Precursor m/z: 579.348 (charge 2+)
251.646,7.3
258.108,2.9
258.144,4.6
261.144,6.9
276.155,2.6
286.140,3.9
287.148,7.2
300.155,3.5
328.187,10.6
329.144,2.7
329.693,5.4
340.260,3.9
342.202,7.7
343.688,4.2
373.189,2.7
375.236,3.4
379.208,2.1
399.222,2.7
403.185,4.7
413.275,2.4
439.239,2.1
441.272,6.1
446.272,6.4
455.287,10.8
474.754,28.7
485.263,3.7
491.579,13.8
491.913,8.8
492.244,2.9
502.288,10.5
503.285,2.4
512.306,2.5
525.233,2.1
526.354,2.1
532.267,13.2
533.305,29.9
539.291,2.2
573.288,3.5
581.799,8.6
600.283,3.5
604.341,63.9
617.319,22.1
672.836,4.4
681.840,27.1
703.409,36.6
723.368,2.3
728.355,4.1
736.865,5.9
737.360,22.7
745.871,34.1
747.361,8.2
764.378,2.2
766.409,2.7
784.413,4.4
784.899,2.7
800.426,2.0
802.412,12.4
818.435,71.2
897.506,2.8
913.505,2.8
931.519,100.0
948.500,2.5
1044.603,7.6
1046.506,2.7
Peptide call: LLLDVASALSR
Match confidence: 0.99
Other candidates: none in contention
Modifications: none
Formula: C51H92N14O16
Explained intensity: 53%
Bond coverage: 8 of 10
From protein: Arginine--tRNA ligase (argS, Q8KRC6)
Location: 512-522
Residues whose order the peaks leave open: L9-R11
Peak assignments: 931.519 is y9, 818.435 is y8, 604.341 is y6, 703.409 is y7, 533.305 is y5, 455.287 is b4, 328.187 is int LDV, 342.202 is int LLD, 1044.603 is y10, 446.272 is y4, 441.272 is int LLDV, 258.144 is int VAS, 286.140 is int DVA, 340.260 is b3, 375.236 is y3, 913.505 is y9-18, 399.222 is int LDVA, 800.426 is y8-18
Likely interfering peptide: MLQEAVDALFDNGRR/3 at m/z 578.95, with 373.189 is b3, 502.288 is y4, 764.378 is y6, 948.500 is y8

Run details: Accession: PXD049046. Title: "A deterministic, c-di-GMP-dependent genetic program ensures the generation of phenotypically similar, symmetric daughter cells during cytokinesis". Species: Myxococcus xanthus. Recorded for this sample: material: cells; treatment: biotin 100 µM and cephalexin 35 µg/ml; time: 4 h; medium: 1% CTT liquid medium; extract: streptavidin enrichment of biotinylated proteins, on-bead tryptic digest. The digesting enzyme was trypsin. Mass spectrometer Orbitrap Exploris 480, fragmentation HCD.